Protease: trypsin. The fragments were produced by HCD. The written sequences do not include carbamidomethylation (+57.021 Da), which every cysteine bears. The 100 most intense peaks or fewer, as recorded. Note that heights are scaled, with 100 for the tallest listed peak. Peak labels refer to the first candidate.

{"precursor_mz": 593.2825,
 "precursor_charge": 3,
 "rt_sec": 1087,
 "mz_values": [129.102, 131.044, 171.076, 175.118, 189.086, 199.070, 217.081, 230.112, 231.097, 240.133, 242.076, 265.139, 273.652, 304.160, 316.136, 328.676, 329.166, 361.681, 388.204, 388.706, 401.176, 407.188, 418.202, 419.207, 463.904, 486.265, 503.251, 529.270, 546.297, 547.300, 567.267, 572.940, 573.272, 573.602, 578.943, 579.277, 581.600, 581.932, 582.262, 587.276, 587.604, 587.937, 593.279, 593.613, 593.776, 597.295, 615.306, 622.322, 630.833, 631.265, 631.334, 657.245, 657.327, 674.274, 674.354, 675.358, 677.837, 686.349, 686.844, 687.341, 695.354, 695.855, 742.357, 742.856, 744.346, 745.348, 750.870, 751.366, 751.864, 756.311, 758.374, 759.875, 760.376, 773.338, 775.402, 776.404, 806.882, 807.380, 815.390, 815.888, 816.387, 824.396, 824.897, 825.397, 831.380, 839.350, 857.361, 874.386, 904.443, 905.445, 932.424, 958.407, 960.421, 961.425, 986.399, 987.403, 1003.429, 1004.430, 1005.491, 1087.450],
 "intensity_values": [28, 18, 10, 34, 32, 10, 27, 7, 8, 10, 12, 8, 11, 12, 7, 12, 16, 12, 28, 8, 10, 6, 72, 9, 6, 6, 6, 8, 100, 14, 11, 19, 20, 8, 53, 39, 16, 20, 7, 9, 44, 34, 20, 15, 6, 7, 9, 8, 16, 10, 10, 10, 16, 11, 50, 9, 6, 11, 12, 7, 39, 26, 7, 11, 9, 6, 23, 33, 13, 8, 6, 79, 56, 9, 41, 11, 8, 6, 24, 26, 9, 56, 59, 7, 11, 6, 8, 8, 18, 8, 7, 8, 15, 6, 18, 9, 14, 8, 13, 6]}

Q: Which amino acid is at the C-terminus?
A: R, that is, arginine.

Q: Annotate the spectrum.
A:
| m/z | ion |
|---|---|
| 175.118 | y1 |
| 304.160 | y2 |
| 418.202 | y3 |
| 546.297 | y4 |
| 273.652 | y4 2+ |
| 674.354 | y5 |
| 775.402 | y6 |
| 388.204 | y6 2+ |
| 904.443 | y7 |
| 1005.491 | y8 |
| 503.251 | y8 2+ |
| 630.833 | y10 2+ |
| 695.354 | y11 2+ |
| 463.904 | y11 3+ |
| 759.875 | y12 2+ |
| 824.396 | y13 2+ |
| 131.044 | b1 |
| 674.274 | b5 |
| 773.338 | b6 |
| 874.386 | b7 |
| 1003.429 | b8 |
| 401.176 | y3-NH3 |
| 529.270 | y4-NH3 |
| 265.139 | y4-NH3 2+ |
| 657.327 | y5-NH3 |
| 328.676 | y5-H2O 2+ |
| 329.166 | y5-NH3 2+ |
| 758.374 | y6-NH3 |
| 622.322 | y10-NH3 2+ |
| 686.349 | y11-H2O 2+ |
| 686.844 | y11-NH3 2+ |
| 750.870 | y12-H2O 2+ |
| 751.366 | y12-NH3 2+ |
| 815.390 | y13-H2O 2+ |
| 242.076 | b2-H2O |
| 657.245 | b5-NH3 |
| 756.311 | b6-NH3 |
| 857.361 | b7-NH3 |
| 986.399 | b8-NH3 |
| 1087.450 | b9-NH3 |
| 745.348 | a6 |
| 587.276 | precursor-H2O 3+ |
| 587.604 | precursor-NH3 3+ |
| 593.279 | precursor 3+ |
| 230.112 | internal TQ |
| 231.097 | internal TE |
| 486.265 | internal ERVT |
| 388.706 | y6 2+ isotope |
| 419.207 | y3 isotope |
| 547.300 | y4 isotope |
| 587.937 | precursor-NH3 3+ isotope |
| 593.613 | precursor 3+ isotope |
| 631.334 | y10 2+ isotope |
| 675.358 | y5 isotope |
| 687.341 | y11-NH3 2+ isotope |
| 695.855 | y11 2+ isotope |
| 751.864 | y12-NH3 2+ isotope |
| 760.376 | y12 2+ isotope |
| 776.404 | y6 isotope |
| 815.888 | y13-H2O 2+ isotope |
| 816.387 | y13-H2O 2+ 2nd isotope |
| 824.897 | y13 2+ isotope |
| 825.397 | y13 2+ 2nd isotope |
| 905.445 | y7 isotope |
| 987.403 | b8-NH3 isotope |
| 1004.430 | b8 isotope |

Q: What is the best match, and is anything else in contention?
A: (+43.01)-SEEERVTETQKNER
ID confidence: 0.99